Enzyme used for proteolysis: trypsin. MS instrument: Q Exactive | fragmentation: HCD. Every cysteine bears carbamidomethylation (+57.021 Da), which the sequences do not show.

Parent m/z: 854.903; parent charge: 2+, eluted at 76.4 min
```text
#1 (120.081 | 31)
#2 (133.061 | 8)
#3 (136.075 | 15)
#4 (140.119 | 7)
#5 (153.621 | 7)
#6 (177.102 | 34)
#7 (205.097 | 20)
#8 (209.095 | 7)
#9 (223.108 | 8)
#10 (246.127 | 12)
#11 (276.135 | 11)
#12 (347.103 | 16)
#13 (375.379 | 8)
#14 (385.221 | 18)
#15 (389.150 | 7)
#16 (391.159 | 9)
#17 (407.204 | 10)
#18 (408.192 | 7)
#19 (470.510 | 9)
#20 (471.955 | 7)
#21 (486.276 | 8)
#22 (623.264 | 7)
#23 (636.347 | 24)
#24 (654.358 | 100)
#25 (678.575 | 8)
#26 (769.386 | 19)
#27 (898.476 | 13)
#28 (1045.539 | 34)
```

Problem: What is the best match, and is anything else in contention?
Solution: GFADCIYLDPATHTK, almost certain, 99%

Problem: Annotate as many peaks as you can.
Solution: 120.081 (Imm-F), 136.075 (Imm-Y), 177.102 (a(2)), 205.097 (b(2)), 276.135 (b(3)), 347.103 (int(ADC)), 385.221 (y(3)), 389.150 (int(DCI)), 391.159 (b(4)), 407.204 (int(PATH)), 486.276 (y(4)), 636.347 (y(6)-H2O), 654.358 (y(6)), 769.386 (y(7)), 1045.539 (y(9))

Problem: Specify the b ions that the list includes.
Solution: b2, b3 and b4.

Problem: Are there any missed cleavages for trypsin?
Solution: No missed sites.